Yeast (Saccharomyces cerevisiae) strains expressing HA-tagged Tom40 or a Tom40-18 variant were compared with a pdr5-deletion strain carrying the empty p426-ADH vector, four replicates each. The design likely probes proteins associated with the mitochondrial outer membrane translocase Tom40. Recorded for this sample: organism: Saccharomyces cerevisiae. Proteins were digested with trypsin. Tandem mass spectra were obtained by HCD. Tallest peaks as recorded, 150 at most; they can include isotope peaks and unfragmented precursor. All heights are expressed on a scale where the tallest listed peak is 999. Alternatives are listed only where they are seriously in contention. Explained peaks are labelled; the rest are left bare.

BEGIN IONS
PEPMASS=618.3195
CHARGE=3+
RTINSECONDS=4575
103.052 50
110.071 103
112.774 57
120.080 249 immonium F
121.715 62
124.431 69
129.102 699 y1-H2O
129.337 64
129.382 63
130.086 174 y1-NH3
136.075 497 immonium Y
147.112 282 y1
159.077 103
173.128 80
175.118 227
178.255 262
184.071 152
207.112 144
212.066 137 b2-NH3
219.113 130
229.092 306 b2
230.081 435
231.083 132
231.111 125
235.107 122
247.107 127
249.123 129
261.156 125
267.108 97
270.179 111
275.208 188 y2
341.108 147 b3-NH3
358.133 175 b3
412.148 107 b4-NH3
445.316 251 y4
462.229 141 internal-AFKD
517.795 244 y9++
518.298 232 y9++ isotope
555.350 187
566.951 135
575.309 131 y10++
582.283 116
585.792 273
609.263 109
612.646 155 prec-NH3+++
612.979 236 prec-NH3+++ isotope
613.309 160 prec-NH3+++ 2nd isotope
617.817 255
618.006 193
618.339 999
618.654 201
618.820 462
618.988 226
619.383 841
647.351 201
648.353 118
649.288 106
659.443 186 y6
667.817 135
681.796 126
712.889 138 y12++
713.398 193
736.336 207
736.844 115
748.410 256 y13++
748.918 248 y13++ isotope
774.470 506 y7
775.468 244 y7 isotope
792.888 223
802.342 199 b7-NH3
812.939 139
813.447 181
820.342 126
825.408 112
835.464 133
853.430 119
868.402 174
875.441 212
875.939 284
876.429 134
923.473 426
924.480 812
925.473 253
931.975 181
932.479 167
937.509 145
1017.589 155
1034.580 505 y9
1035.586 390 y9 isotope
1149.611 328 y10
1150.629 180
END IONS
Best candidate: NNEAFKDPYDTLGLKK
Match confidence: 99%
PTMs: none
Theoretical neutral mass: 1851.9367 Da
Mass error: -0.0 ppm
Measured neutral mass: 1851.937 Da
Order not fixed by the main ion series: F5-K6, P8-Y9, T11-L12, G13-L14